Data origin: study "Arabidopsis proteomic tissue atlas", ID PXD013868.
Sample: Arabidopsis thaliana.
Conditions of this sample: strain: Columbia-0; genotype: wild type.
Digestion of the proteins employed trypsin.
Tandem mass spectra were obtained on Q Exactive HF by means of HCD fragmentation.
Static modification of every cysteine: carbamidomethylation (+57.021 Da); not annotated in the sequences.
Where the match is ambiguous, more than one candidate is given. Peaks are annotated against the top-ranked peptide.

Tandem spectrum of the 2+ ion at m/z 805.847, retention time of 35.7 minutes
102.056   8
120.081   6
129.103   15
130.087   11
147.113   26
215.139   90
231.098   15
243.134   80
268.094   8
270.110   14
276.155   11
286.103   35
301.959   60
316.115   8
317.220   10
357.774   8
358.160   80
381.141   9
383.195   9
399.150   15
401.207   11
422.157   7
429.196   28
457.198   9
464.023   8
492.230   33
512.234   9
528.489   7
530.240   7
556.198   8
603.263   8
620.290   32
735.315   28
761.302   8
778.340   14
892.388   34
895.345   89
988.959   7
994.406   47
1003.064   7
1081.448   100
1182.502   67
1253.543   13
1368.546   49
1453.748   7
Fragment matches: [(147.113, "y1"), (276.155, "y2"), (492.230, "y4"), (620.290, "y5"), (735.315, "y6"), (895.345, "y7"), (994.406, "y8"), (1081.448, "y9"), (1182.502, "y10"), (1253.543, "y11"), (1368.546, "y12"), (243.134, "b2"), (358.160, "b3"), (429.196, "b4"), (530.240, "b5"), (129.103, "y1-H2O"), (130.087, "y1-NH3"), (603.263, "y5-NH3"), (512.234, "b5-H2O"), (215.139, "a2"), (316.115, "int(EDA)"), (102.056, "imm E")]
Possible identities:
1) IEDATSVCDQSEEK (99%)
Modified residues: only the fixed ones
Molecular formula: C63H103N17O30S
Calculated monoisotopic mass: 1609.6777 Da
Bond coverage: 11 of 13
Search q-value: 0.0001